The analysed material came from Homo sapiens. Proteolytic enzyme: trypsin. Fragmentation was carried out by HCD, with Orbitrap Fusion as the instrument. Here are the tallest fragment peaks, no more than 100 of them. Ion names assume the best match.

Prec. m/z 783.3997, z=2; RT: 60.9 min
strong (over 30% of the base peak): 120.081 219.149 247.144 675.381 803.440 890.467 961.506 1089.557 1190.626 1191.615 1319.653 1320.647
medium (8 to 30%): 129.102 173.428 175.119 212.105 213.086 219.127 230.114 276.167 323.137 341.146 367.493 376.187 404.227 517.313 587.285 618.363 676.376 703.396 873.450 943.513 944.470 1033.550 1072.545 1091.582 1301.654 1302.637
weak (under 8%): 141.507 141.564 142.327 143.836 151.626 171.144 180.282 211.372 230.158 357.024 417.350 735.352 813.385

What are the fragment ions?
{"961.506": "y9", "890.467": "y8", "219.149": "a2", "675.381": "y6", "1190.626": "y11", "247.144": "b2", "1320.647": "y12 iso1", "803.440": "y7", "120.081": "imm F", "1089.557": "y10", "1319.653": "y12", "404.227": "y3", "376.187": "b3", "276.167": "y2", "618.363": "y5", "175.119": "y1", "1072.545": "y10-NH3", "230.114": "internal-TQ", "1301.654": "y12-H2O", "873.450": "y8-NH3", "517.313": "y4", "1302.637": "y12-NH3", "944.470": "y9-NH3", "587.285": "b5-H2O", "212.105": "internal-TQ-H2O"}

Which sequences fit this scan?
FVETQASQGTLQTR
Confidence: 99%

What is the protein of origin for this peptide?
DNA-dependent protein kinase catalytic subunit (PRKDC, P78527), residues 2606 to 2619.